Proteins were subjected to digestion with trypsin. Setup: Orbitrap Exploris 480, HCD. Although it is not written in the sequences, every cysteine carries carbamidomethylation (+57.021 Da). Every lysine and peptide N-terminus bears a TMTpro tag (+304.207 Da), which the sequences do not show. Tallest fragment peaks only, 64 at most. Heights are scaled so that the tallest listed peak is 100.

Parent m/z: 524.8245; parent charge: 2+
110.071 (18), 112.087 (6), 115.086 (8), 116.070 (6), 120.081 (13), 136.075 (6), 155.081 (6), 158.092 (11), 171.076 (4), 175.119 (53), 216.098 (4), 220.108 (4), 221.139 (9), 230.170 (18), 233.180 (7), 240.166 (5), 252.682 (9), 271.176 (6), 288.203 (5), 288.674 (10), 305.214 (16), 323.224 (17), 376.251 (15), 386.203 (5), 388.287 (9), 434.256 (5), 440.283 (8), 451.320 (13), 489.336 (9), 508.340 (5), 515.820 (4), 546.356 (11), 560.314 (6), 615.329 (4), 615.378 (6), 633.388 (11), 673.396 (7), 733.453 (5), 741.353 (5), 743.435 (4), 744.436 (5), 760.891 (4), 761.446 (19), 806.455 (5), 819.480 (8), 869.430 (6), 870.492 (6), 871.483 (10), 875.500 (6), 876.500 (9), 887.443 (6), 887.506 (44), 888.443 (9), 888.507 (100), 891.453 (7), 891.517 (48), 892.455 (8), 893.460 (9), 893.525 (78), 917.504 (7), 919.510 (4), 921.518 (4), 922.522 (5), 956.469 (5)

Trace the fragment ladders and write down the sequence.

From precursor m/z 524.8245 and charge 2+, the neutral mass comes to 1047.634 Da.

y ladder (C-terminus first), start = water + proton (19.018):
y1 175.119: +156.101 = R
y2 288.203: +113.084 = L/I
y? 560.314: +272.111 = an unassigned stretch
y? 673.396: +113.082 = L/I
From the final y ion to the full peptide (MH+): 375.25 = A with the terminal +304.21

b series read N-terminus first; origin at a proton (1.007):
b1 376.251: +375.244 = A with the terminal +304.21
b2 489.336: +113.085 = L/I
b3 546.356: +57.020 = G
b4 633.388: +87.032 = S
b5 761.446: +128.058 = Q
Going from the last b ion to the whole peptide (MH+ minus water): 269.19 = a gap that may be L/I + R (this step gives no order)

The assignment is AIGSQIR, and calculation gives its mass as 1047.636 Da. The steps do not tell L from I, so the letters chosen there are not shown by the ladders.

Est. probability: 98%
Peak labels:
m/z 112.09: R-NH3 immonium
m/z 158.09: y(1)-NH3
m/z 175.12: y(1)
m/z 271.18: y(2)-NH3
m/z 288.20: y(2)
m/z 305.21: tag ion
m/z 376.25: b(1)
m/z 386.20: internal IGSQ
m/z 489.34: b(2)
m/z 515.82: precursor-H2O^2+
m/z 546.36: b(3)
m/z 560.31: y(5)
m/z 615.38: b(4)-H2O
m/z 633.39: b(4)
m/z 673.40: y(6)
m/z 733.45: a(5)
m/z 743.44: b(5)-H2O
m/z 761.45: b(5)